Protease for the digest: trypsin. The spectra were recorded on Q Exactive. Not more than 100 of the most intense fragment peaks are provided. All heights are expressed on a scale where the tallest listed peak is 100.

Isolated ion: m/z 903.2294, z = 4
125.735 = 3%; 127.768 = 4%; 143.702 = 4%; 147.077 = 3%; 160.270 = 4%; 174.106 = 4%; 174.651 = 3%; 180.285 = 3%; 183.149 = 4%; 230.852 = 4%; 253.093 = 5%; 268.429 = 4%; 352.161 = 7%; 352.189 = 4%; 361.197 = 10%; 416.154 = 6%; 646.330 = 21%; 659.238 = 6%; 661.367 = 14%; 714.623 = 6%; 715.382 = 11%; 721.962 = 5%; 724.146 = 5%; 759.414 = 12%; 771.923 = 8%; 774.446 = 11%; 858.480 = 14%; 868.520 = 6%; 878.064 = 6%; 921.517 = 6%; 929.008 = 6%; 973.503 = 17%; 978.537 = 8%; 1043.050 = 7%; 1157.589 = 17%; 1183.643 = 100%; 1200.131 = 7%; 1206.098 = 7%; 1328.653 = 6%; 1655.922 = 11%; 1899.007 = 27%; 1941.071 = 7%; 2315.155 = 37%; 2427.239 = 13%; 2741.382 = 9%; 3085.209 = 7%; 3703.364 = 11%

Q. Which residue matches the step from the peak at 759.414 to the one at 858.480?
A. A difference of 99.066 is observed; it matches valine (V), residue mass 99.068.

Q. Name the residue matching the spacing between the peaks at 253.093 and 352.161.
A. The distance between the peaks is 99.068, which fits the residue mass of valine (V), 99.068.

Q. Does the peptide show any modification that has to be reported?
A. Nope.

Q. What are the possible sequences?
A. HDVPVILFGVGASHLINEWNDLPIDVLGLDWR
Posterior probability: 99%

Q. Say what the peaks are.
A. y10 at 1183.64 | b18 at 1899.01 | y5 at 646.33 | b21^2 at 1157.59 | y8 at 973.50 | y7 at 858.48 | b6 at 661.37 | b22 at 2427.24 | y6 at 759.41 | b16 at 1655.92 | b14^2 at 715.38 | b7 at 774.45 | y2 at 361.20 | b9 at 978.54 | b15^2 at 771.92 | b19^2 at 1043.05 | b3 at 352.16 | b8 at 921.52 | internal-WND at 416.15 | b2 at 253.09

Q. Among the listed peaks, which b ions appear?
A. b2, b3, b6, b7, b8, b9, b14, b15, b16, b18, b19, b21 and b22.